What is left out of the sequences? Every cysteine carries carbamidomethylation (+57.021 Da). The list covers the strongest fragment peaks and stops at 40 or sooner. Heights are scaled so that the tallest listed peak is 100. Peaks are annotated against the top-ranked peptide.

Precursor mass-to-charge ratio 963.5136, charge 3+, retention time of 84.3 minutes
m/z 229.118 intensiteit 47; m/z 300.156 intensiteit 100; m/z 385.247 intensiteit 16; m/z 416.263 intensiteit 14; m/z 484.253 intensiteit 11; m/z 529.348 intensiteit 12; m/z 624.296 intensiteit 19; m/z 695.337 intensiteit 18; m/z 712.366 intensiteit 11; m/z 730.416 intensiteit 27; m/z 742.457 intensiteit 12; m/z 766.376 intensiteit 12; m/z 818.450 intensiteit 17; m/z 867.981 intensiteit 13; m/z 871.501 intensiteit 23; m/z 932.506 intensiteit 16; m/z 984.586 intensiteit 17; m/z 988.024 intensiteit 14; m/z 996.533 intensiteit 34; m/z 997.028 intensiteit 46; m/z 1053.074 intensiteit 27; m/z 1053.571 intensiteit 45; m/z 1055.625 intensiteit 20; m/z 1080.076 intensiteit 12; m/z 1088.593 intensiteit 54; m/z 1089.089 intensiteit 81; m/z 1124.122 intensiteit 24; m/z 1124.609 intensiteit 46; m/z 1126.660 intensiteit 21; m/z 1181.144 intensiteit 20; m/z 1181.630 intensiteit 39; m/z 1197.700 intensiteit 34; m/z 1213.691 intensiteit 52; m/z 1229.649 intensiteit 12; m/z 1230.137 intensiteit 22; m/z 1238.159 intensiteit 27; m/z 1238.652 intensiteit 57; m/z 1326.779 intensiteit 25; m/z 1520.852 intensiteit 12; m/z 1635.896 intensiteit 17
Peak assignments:
m/z 416.26: y4
m/z 529.35: y5
m/z 742.46: y7
m/z 871.50: y8
m/z 984.59: y9
m/z 1055.63: y10
m/z 1126.66: y11
m/z 1213.69: y12
m/z 1326.78: y13
m/z 1520.85: y15
m/z 1635.90: y16
m/z 818.45: y16^2
m/z 867.98: y17^2
m/z 932.51: y18^2
m/z 997.03: y19^2
m/z 1053.57: y20^2
m/z 1089.09: y21^2
m/z 1124.61: y22^2
m/z 1181.63: y23^2
m/z 1238.65: y24^2
m/z 229.12: b2
m/z 300.16: b3
m/z 712.37: b7
m/z 988.02: y19-H2O^2
m/z 1080.08: y21-H2O^2
m/z 1229.65: y24-H2O^2
m/z 1230.14: y24-NH3^2
m/z 624.30: b6-NH3
m/z 695.34: b7-NH3
m/z 766.38: b8-NH3
Top hit: LDALNNAAIEEVN[Deamidated]GHLSAAIENVIAGIR
Probability correct: 0.98
PTMs: deamidation on N13 | Molecular formula: C124H206N36O43 | Monoisotopic mass: 2887.5039 Da | Precursor error: +5.2 ppm | Bond coverage: 21 of 27 | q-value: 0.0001 | Protein: 4-alpha-glucanotransferase (PSYICH_LOCUS3778, A0A9P0G975) | Measured neutral mass: 2887.519 Da

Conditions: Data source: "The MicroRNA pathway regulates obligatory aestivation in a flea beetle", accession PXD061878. Sample origin: Psylliodes chrysocephalus. Sample conditions: material: whole body, adult females (pool of 4). The peptides come from proteins digested with trypsin. Fragmentation by HCD; spectra measured on Q Exactive.